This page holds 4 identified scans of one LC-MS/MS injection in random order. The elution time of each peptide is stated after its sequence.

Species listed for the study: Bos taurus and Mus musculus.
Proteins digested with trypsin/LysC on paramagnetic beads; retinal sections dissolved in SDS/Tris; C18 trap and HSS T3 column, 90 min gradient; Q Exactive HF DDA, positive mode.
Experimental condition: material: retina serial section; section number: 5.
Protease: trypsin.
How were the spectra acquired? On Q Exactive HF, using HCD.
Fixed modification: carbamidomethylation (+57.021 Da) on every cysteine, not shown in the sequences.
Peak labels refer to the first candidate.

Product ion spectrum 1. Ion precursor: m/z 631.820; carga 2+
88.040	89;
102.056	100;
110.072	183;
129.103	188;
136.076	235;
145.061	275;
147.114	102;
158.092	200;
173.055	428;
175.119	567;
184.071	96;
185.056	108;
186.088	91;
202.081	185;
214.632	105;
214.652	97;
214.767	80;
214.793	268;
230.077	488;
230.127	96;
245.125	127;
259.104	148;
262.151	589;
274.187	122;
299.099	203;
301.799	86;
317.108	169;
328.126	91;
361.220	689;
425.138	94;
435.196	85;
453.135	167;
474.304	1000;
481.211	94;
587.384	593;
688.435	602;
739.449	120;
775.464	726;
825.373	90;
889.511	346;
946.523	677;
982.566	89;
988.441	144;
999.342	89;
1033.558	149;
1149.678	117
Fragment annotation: 175.119 [y1 +R] | 262.151 [y2 +S] | 361.220 [y3 +V] | 474.304 [y4 +I] | 587.384 [y5 +I] | 688.435 [y6 +T] | 775.464 [y7 +S] | 889.511 [y8 +N] | 946.523 [y9 +G] | 1033.558 [y10 +S] | 173.055 [b2 +DG] | 230.077 [b3 +G] | 317.108 [b4 +S] | 158.092 [y1-NH3] | 245.125 [y2-NH3] | 299.099 [b4-H2O] | 88.040 [a1] | 145.061 [a2] | 202.081 [a3] | 259.104 [internal SGN]
ID: DGGSGNSTIIVSR
Est. probability: 99%
Elution time: 38.0 minutes

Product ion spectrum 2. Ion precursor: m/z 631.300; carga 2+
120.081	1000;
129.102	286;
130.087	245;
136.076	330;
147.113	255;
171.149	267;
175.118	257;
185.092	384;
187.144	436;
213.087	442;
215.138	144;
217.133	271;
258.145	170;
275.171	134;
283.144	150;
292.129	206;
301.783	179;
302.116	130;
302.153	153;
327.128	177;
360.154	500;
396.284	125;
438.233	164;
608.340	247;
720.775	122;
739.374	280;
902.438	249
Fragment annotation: 147.113 [y1 +K] | 275.171 [y2 +Q] | 438.233 [y3 +Y] | 608.340 [y5 +GL] | 739.374 [y6 +M] | 902.438 [y7 +Y] | 213.087 [b2 +DP] | 360.154 [b3 +F] | 129.102 [y1-H2O] | 130.087 [y1-NH3] | 258.145 [y2-NH3] | 185.092 [a2] | 292.129 [internal YQ] | 302.153 [internal MGL] | 120.081 [immonium F] | 136.076 [immonium Y]
ID: DPFYMGLYQK
Est. probability: 99%
Elution time: 71.9 minutes

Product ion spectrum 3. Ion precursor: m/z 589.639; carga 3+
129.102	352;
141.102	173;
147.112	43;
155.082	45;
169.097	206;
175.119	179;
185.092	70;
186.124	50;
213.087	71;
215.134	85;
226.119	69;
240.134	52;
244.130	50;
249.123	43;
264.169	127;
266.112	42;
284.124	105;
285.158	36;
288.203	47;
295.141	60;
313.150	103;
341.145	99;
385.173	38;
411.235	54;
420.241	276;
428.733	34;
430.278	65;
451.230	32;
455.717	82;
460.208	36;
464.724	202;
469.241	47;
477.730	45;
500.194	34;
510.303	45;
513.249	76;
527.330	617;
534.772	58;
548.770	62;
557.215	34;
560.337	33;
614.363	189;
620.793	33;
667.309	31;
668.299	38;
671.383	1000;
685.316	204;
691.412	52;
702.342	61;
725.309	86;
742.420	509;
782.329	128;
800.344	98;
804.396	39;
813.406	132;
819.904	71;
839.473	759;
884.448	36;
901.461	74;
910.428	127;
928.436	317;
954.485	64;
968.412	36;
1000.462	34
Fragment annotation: 175.119 [y1 +R] | 288.203 [y2 +L] | 430.278 [y4 +AA] | 527.330 [y5 +P] | 264.169 [y5++] | 614.363 [y6 +S] | 671.383 [y7 +G] | 742.420 [y8 +A] | 839.473 [y9 +P] | 420.241 [y9++] | 819.904 [y17++] | 186.124 [b2 +KG] | 469.241 [b5 +PGE] | 685.316 [b7 +TD] | 813.406 [b8 +K] | 928.436 [b9 +D] | 464.724 [b9++] | 513.249 [b10++ +P] | 548.770 [b11++ +A] | 620.793 [b13++ +GS] | 510.303 [y5-NH3] | 411.235 [y9-H2O++] | 169.097 [b2-NH3] | 451.230 [b5-H2O] | 226.119 [b5-H2O++] | 667.309 [b7-H2O] | 910.428 [b9-H2O] | 455.717 [b9-H2O++] | 155.082 [internal GP] | 185.092 [internal SP] | 213.087 [internal DP] | 240.134 [internal PAA] | 244.130 [internal DK] | 266.112 [internal PGE-H2O] | 284.124 [internal PGE] | 313.150 [internal PAGS] | 341.145 [internal GPGE] | 385.173 [internal PGET]
ID: KGPGETDKDPAGSPAALR
Est. probability: 99%
Elution time: 30.9 minutes

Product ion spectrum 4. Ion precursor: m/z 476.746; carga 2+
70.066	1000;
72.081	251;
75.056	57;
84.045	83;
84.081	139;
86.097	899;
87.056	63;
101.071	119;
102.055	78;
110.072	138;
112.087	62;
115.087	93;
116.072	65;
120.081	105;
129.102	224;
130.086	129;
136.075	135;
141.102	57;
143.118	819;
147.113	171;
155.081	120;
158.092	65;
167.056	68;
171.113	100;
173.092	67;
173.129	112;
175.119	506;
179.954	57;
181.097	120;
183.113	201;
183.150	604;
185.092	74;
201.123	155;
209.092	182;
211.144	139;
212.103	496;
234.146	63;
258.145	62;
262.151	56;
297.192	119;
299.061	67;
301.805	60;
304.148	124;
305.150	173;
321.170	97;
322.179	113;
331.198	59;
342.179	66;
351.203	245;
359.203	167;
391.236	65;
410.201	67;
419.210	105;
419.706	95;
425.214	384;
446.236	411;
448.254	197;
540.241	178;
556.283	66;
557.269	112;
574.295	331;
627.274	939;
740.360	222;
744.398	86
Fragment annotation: 175.119 [y1 +R] | 262.151 [y2 +S] | 359.203 [y3 +P] | 446.236 [y4 +S] | 574.295 [y5 +Q] | 744.398 [y7 +GI] | 209.092 [b2 +[-17.0265]-QP] | 158.092 [y1-NH3] | 342.179 [y3-NH3] | 556.283 [y5-H2O] | 557.269 [y5-NH3] | 84.045 [a1] | 181.097 [a2] | 70.066 [immonium P] | 86.097 [immonium L/I] | 101.071 [immonium Q] | 112.087 [immonium R-NH3]
ID: [-17.0265]-QPGIQSPSR
Est. probability: 98%
Likely co-fragmented peptide: GGPLSDSYR (2+), giving 212.103 [b3] | 425.214 [y3] | 540.241 [y4] | 627.274 [y5] | 740.360 [y6]
Elution time: 35.5 minutes